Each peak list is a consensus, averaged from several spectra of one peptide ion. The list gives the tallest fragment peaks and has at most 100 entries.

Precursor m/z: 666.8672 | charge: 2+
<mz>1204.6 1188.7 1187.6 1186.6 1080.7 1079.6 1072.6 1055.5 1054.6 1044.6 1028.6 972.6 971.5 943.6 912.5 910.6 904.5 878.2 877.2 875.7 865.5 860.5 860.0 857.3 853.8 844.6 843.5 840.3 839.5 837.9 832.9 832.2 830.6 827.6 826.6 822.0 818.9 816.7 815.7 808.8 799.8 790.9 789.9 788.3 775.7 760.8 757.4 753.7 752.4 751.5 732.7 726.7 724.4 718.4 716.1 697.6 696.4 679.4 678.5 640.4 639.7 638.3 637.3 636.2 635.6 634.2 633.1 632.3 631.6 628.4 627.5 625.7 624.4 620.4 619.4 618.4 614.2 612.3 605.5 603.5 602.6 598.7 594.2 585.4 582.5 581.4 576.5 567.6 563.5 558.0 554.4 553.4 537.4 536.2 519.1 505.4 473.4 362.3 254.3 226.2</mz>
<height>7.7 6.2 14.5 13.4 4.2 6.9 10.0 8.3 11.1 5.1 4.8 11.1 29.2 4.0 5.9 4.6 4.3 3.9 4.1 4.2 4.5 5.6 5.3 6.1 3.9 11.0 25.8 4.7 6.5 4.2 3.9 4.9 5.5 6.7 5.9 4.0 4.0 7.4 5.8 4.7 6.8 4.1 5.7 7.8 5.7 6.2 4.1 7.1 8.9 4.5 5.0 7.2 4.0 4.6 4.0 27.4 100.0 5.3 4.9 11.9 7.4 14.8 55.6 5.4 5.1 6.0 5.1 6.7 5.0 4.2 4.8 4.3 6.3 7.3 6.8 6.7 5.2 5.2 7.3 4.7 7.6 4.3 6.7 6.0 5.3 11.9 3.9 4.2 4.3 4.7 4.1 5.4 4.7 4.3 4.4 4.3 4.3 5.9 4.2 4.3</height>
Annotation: y3 +TNK 362.3 | y5 +FQ 637.3 | y6 +D 752.4 | y7 +L 865.5 | y9 +LT 1079.6 | b5 581.4 | b6 +D 696.4 | b7 +F 843.5 | b8 +Q 971.5 | b9 +T 1072.6 | b10 +N 1186.6 | y5-H2O 619.4 | b6-H2O 678.5 | b6-NH3 679.4 | b9-H2O 1054.6 | a2 226.2 | b5 M+1 582.5 | y5 M+1 638.3 | b6 M+1 697.6 | b7 M+1 844.6 | b8 M+1 972.6 | b9-H2O M+1 1055.5 | y9 M+1 1080.7
Peptide call: PRLTLDFQTNK [99%]
Chemical formula: C59H97N17O18
Bonds covered: 8 of 10
Residues the ladder does not order: P1-R2, L3-T4

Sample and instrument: Organism of origin: Schizosaccharomyces pombe. Ion dissociation was performed by CID. Expect fragment mass errors of up to 0.5 m/z.